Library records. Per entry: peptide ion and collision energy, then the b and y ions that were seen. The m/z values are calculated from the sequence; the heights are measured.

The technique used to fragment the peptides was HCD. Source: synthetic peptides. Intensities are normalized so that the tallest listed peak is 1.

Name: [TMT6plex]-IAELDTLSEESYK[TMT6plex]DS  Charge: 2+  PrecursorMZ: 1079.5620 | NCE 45
(343.254,1.000) (b1) | (414.291,0.660) (b2) | (543.334,0.880) (b3) | (578.335,0.190) (y3) | (656.418,0.190) (b4)
(741.398,0.110) (y4) | (771.445,0.670) (b5) | (828.430,0.120) (y5) | (872.493,0.190) (b6) | (985.577,0.060) (b7)
(1072.609,0.040) (b8) | (1387.679,0.030) (y10)

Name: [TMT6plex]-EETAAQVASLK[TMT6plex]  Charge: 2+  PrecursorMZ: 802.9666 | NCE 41
(359.213,0.660) (b1) | (376.276,1.000) (y1) | (488.255,0.720) (b2) | (489.360,0.350) (y2) | (576.392,0.560) (y3)
(589.303,0.630) (b3) | (647.429,0.640) (y4) | (660.340,0.840) (b4) | (731.377,0.750) (b5) | (746.497,0.280) (y5)
(859.436,1.000) (b6) | (874.556,0.170) (y6) | (945.593,0.170) (y7) | (958.504,0.370) (b7) | (1016.630,0.090) (y8)
(1029.541,0.250) (b8) | (1116.573,0.110) (b9) | (1117.678,0.070) (y9) | (1229.657,0.030) (b10) | (1246.720,0.060) (y10)

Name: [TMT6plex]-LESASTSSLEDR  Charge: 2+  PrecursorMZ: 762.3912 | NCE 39
(175.119,1.000) (y1) | (290.146,0.500) (y2) | (343.254,0.340) (b1) | (419.188,0.040) (y3) | (472.297,0.340) (b2)
(532.273,0.030) (y4) | (559.329,0.190) (b3) | (619.305,0.040) (y5) | (630.366,0.200) (b4) | (706.337,0.060) (y6)
(717.398,0.140) (b5) | (807.384,0.060) (y7) | (818.446,0.080) (b6) | (894.416,0.080) (y8) | (905.478,0.080) (b7)
(965.453,0.070) (y9) | (992.510,0.120) (b8) | (1052.485,0.150) (y10) | (1105.594,0.030) (b9) | (1181.528,0.170) (y11)
(1234.636,0.060) (b10) | (1349.663,0.150) (b11)

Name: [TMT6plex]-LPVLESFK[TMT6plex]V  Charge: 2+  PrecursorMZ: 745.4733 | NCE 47
(343.254,1.000) (b1) | (440.307,0.070) (b2) | (475.344,0.110) (y2) | (539.375,0.070) (b3) | (622.413,0.060) (y3)
(652.460,0.030) (b4) | (709.445,0.090) (y4) | (781.502,0.030) (b5) | (838.487,0.040) (y5) | (868.534,0.010) (b6)
(951.571,0.040) (y6) | (1050.640,0.010) (y7) | (1147.692,0.030) (y8)

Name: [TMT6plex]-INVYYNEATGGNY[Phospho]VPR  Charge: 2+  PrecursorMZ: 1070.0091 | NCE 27
(175.119,0.120) (y1) | (272.172,0.820) (y2) | (343.254,1.000) (b1) | (371.240,0.150) (y3) | (457.297,0.480) (b2)
(556.366,0.970) (b3) | (614.270,0.080) (y4) | (719.429,0.760) (b4) | (728.313,0.070) (y5) | (785.334,0.230) (y6)
(842.356,0.460) (y7) | (882.492,0.460) (b5) | (943.403,0.340) (y8) | (996.535,0.260) (b6) | (1014.440,0.500) (y9)
(1125.578,0.510) (b7) | (1143.483,0.130) (y10) | (1196.615,0.340) (b8) | (1257.526,0.310) (y11) | (1297.663,0.270) (b9)
(1354.684,0.100) (b10) | (1411.706,0.040) (b11) | (1420.589,0.380) (y12) | (1525.748,0.050) (b12) | (1583.653,0.340) (y13)
(1682.721,0.120) (y14) | (1768.778,0.040) (b13) | (1796.764,0.250) (y15) | (1867.847,0.160) (b14) | (1964.899,0.040) (b15)

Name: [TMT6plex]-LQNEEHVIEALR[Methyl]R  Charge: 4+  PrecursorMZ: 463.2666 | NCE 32
(175.119,0.160) (y1) | (265.182,0.240) (y4++) | (329.703,0.040) (y5++) | (336.542,0.470) (y8+++) | (343.254,0.240) (b1)
(379.556,0.110) (y9+++) | (386.245,0.470) (y6++) | (422.570,0.010) (y10+++) | (435.780,0.870) (y7++) | (460.585,0.010) (y11+++)
(471.313,0.420) (b2) | (490.754,0.290) (b6++) | (504.309,1.000) (y8++) | (529.357,0.030) (y4) | (540.288,0.070) (b7++)
(559.316,0.040) (b12+++) | (568.830,0.450) (y9++) | (585.356,0.380) (b3) | (596.830,0.030) (b8++) | (633.352,0.140) (y10++)
(658.399,0.020) (y5) | (661.351,0.060) (b9++) | (690.373,0.110) (y11++) | (696.870,0.020) (b10++) | (714.398,0.300) (b4)
(754.402,0.050) (y12++) | (771.484,0.040) (y6) | (843.441,0.250) (b5)

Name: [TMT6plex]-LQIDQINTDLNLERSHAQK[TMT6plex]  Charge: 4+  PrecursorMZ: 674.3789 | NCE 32
(376.276,0.667) (y1) | (471.313,1.000) (b2) | (584.397,0.667) (b3) | (599.349,0.333) (y8++) | (656.370,1.000) (y9++)
(699.424,0.667) (b4) | (712.912,0.667) (y10++) | (770.426,0.333) (y11++) | (820.950,0.333) (y12++) | (827.482,1.000) (b5)
(877.971,0.667) (y13++)

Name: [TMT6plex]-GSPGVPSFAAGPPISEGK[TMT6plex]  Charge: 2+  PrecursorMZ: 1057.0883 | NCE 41
(287.192,0.240) (b1) | (374.224,0.700) (b2) | (376.276,0.290) (y1) | (433.297,0.460) (y2) | (528.298,1.000) (b4)
(562.340,0.100) (y3) | (627.366,0.590) (b5) | (649.372,0.440) (y4) | (811.451,0.080) (b7) | (859.509,0.250) (y6)
(956.561,0.600) (y7) | (958.520,0.080) (b8) | (1013.583,0.460) (y8) | (1029.557,0.100) (b9) | (1084.620,0.180) (y9)
(1100.594,0.180) (b10) | (1155.657,0.070) (y10) | (1157.615,0.090) (b11) | (1486.810,0.190) (y13)

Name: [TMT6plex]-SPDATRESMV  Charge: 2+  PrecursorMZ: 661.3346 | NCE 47
(118.086,0.040) (y1) | (249.127,0.090) (y2) | (317.202,0.640) (b1) | (429.238,0.080) (b6++) | (493.759,0.030) (b7++)
(529.282,1.000) (b3) | (537.275,0.020) (b8++) | (600.319,0.510) (b4) | (621.302,0.080) (y5) | (701.367,0.190) (b5)
(722.350,0.080) (y6) | (793.387,0.550) (y7) | (908.414,0.060) (y8) | (1005.467,0.150) (y9)

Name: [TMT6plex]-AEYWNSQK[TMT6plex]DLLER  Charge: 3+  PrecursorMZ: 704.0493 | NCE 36
(175.119,0.980) (y1) | (301.207,0.230) (b1) | (304.162,0.090) (y2) | (417.246,0.100) (y3) | (430.250,0.490) (b2)
(501.811,0.040) (y6++) | (530.330,1.000) (y4) | (565.840,0.060) (y7++) | (593.313,0.470) (b3) | (609.356,0.110) (y8++)
(645.357,0.110) (y5) | (666.378,0.090) (y9++) | (733.396,0.120) (b8++) | (759.417,0.110) (y10++) | (779.393,0.190) (b4)
(790.909,0.890) (b9++) | (840.949,0.160) (y11++) | (847.451,0.200) (b10++) | (893.435,0.130) (b5) | (903.993,0.150) (b11++)
(905.470,0.120) (y12++) | (968.514,0.320) (b12++) | (980.468,0.040) (b6) | (1002.615,0.030) (y6) | (1108.526,0.020) (b7)
(1331.748,0.020) (y9)

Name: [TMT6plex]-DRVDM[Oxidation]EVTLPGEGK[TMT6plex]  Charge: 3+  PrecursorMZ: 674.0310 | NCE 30
(251.153,0.020) (b2++) | (345.197,0.050) (b1) | (358.200,0.370) (b4++) | (358.711,0.790) (y5++) | (376.276,0.080) (y1)
(415.253,0.060) (y6++) | (431.718,0.020) (b5++) | (433.297,0.240) (y2) | (496.239,0.160) (b6++) | (545.774,0.150) (b7++)
(562.340,0.110) (y3) | (596.297,0.400) (b8++) | (619.361,0.330) (y4) | (652.840,0.290) (b9++) | (653.350,0.300) (y10++)
(701.366,0.010) (b10++) | (715.394,0.070) (b4) | (716.414,1.000) (y5) | (729.877,0.010) (b11++) | (794.398,0.020) (b12++)
(829.498,0.050) (y6) | (930.546,0.040) (y7) | (991.472,0.010) (b6) | (1090.540,0.010) (b7) | (1191.588,0.040) (b8)
(1304.672,0.050) (b9) | (1305.692,0.030) (y10)

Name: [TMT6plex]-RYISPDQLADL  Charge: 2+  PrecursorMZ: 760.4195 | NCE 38
(132.102,0.040) (y1) | (247.129,0.080) (y2) | (318.166,0.010) (y3) | (386.271,0.040) (b1) | (481.269,1.000) (b6++)
(545.298,0.680) (b7++) | (549.335,0.020) (b2) | (601.840,0.230) (b8++) | (637.359,0.120) (b9++) | (662.419,0.030) (b3)
(694.872,0.260) (b10++) | (749.451,0.050) (b4) | (961.530,0.170) (b6) | (1089.589,0.120) (b7) | (1202.673,0.020) (b8)

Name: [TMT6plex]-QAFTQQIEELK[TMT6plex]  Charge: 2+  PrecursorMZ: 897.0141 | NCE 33
(358.229,1.000) (b1) | (376.276,0.890) (y1) | (429.266,0.770) (b2) | (489.360,0.570) (y2) | (576.334,0.600) (b3)
(618.402,0.430) (y3) | (677.382,0.370) (b4) | (747.445,0.520) (y4) | (805.441,0.320) (b5) | (860.529,0.360) (y5)
(933.499,0.440) (b6) | (988.588,0.250) (y6) | (1046.583,0.250) (b7) | (1116.646,0.180) (y7) | (1175.626,0.220) (b8)
(1217.694,0.290) (y8) | (1304.668,0.260) (b9) | (1364.762,0.220) (y9) | (1417.752,0.150) (b10) | (1435.799,0.290) (y10)